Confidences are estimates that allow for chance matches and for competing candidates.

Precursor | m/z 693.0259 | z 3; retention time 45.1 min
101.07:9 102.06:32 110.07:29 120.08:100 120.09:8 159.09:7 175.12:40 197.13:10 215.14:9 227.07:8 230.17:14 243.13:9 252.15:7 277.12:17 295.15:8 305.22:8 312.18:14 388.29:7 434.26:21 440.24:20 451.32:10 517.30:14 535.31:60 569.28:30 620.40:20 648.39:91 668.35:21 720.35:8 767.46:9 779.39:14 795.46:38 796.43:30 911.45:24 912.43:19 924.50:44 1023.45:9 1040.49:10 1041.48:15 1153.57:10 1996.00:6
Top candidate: [TMTpro]-ETIFELEDQVEQHR, probability 99%
PTMs: a TMTpro tag on the N-terminus; Calculated monoisotopic mass: 2076.0448 Da; Mass error: +5.3 ppm; Explained intensity: 84%; Organism: Mus musculus; Observed mass: 2076.056 Da; Residues whose order the peaks leave open: D8-Q9
Peaks accounted for: 175.12 y1, 312.18 y2, 440.24 y3, 569.28 y4, 668.35 y5, 911.45 y7, 1040.49 y8, 1153.57 y9, 434.26 b1, 535.31 b2, 648.39 b3, 795.46 b4, 924.50 b5, 295.15 y2-NH3, 779.39 y6-NH3, 1023.45 y8-NH3, 517.30 b2-H2O, 620.40 a3, 767.46 a4, 197.13 int(TI-H2O), 215.14 int(TI), 243.13 int(EL), 277.12 int(FE), 101.07 Imm-Q, 102.06 Imm-E, 110.07 Imm-H, 120.08 Imm-F, 305.22 whole tag

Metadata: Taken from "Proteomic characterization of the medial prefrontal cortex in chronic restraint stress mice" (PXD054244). Organism: Mus musculus. Enzymatic digestion was performed using trypsin. Data acquired on Orbitrap Fusion Lumos.